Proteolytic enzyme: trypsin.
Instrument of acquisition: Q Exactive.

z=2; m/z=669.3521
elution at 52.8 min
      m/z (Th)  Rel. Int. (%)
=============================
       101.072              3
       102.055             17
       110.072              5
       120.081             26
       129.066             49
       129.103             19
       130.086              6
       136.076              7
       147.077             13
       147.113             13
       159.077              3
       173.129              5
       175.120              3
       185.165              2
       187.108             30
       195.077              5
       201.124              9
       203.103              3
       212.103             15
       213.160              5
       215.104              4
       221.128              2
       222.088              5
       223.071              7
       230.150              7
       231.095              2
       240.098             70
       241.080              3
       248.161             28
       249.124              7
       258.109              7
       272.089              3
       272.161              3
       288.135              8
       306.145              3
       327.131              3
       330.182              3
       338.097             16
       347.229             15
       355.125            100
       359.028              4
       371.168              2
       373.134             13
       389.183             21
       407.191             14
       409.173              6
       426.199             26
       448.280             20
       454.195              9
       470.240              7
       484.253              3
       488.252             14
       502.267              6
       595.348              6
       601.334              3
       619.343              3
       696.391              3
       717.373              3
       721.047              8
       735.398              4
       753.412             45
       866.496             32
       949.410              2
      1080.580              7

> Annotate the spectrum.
{"101.072": "Q immonium", "102.055": "a1", "120.081": "F immonium", "129.103": "y1-H2O", "130.086": "y1-NH3", "147.113": "y1", "159.077": "internal-GT", "173.129": "internal-TV-CO", "185.165": "internal-VL-CO", "187.108": "internal-DV-CO", "201.124": "internal-TV", "213.160": "internal-VL", "215.104": "internal-DV", "221.128": "internal-TF-CO", "230.150": "y2-H2O", "240.098": "b2-H2O", "241.080": "b2-NH3", "248.161": "y2", "249.124": "internal-TF", "258.109": "b2", "272.161": "internal-LGT", "288.135": "internal-GTF-H2O", "306.145": "internal-GTF", "347.229": "y3", "355.125": "b3-H2O", "373.134": "b3", "407.191": "internal-GTFT", "448.280": "y4", "454.195": "b4-H2O", "595.348": "y5", "696.391": "y6", "735.398": "y7-H2O", "753.412": "y7", "866.496": "y8", "1080.580": "y10"}

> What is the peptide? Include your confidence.
- EQDVLGTFTVTK - 99%

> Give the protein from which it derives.
Tetratricopeptide repeat protein (FUT82_15070, A0A0B7GWD4, Treponema phagedenis), residues 604 to 615.

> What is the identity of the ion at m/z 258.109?
m/z: 258.109 | Ion: b2 | Description: the first 2 residues (EQ), charge 1+